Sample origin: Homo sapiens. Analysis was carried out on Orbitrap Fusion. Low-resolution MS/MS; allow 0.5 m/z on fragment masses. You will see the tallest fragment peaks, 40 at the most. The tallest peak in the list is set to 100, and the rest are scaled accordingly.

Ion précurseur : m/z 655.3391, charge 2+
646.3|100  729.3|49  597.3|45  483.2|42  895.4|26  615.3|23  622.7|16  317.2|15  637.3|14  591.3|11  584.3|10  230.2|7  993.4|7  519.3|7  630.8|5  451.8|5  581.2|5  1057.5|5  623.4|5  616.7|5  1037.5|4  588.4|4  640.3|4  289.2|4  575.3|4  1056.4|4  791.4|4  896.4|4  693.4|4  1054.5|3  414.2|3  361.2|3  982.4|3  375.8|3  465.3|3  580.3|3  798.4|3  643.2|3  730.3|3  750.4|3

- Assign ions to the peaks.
  361.2 is y3+ +SVR, 519.3 is y5+ +GT, 729.3 is y7+ +PL, 993.4 is y9+ +PS[Phospho], 317.2 is b1+ +[TMT6plex]-S, 414.2 is b2+ +P, 581.2 is b3+ +S[Phospho], 791.4 is b5+ +PL, 615.3 is y6-NH3+, 798.4 is y8-H3PO4+, 895.4 is y9-H3PO4+, 483.2 is b3-H3PO4+, 580.3 is b4-H3PO4+, 693.4 is b5-H3PO4+, 750.4 is b6-H3PO4+, 1037.5 is b9-H3PO4+, 289.2 is a1+, 646.3 is p-H2O++, 730.3 is y7+ isotope

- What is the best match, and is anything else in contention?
  1. [TMT6plex]-SPS[Phospho]PLGTSVR 0.99

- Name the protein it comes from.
  Pleckstrin homology-like domain family B member 2 (PHLDB2, Q86SQ0), residues 71 to 80.

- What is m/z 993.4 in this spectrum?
  The peak at m/z 993.4 is assigned to y9+, which represents the last 9 residues (PSPLGTSVR), charge 1+.